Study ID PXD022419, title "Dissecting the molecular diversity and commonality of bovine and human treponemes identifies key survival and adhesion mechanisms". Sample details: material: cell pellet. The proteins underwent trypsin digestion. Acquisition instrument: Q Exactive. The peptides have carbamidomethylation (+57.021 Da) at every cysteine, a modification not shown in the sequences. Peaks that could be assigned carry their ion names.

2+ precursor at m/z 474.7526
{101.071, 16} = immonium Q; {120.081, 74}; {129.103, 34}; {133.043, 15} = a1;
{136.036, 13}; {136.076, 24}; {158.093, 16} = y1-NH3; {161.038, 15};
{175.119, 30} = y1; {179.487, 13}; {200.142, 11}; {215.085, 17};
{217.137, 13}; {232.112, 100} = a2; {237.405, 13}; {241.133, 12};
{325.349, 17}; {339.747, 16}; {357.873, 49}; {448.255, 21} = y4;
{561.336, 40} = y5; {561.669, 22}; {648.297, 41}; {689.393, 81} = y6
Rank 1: CVQLSVSR
Probability: 99%
Molecular formula: C38H69N13O13S | Theoretical neutral mass: 947.4859 Da | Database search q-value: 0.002 | Order not shown by the fragments: C1-V2, S5-S7